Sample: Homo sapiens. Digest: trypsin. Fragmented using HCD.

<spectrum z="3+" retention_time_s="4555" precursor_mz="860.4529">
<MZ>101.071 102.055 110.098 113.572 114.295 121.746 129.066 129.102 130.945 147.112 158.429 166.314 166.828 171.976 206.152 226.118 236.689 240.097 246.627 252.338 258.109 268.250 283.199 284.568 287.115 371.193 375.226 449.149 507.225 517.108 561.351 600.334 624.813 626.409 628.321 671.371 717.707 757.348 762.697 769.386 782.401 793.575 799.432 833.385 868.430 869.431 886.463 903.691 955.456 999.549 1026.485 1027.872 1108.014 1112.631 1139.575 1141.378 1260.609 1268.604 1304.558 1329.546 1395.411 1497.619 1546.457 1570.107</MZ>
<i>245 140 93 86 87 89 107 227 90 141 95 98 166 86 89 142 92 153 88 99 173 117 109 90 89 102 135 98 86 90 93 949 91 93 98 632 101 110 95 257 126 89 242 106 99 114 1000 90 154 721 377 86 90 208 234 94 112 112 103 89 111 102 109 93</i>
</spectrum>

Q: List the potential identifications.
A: {"(-17.03)-QTWKLEGEALEQAIISQAPQVEK": "99%"}

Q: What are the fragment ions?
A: y1 (147.112); y3 (375.226); y5 (600.334); y6 (671.371); y7 (799.432); y8 (886.463); y9 (999.549); y10 (1112.631); b6 (769.386); b8 (955.456); b9 (1026.485); b10 (1139.575); b11 (1268.604); y1-H2O (129.102); y7-NH3 (782.401); y8-NH3 (869.431); internal PQ (226.118); internal EQ-H2O (240.097); internal EQ (258.109); internal LEQ (371.193); Imm-Q (101.071); Imm-E (102.055)

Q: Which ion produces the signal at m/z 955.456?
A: The ion at m/z 955.456 is b8, corresponding to the first 8 residues (QTWKLEGE), charge 1+.

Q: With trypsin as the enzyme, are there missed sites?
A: 1: after K4.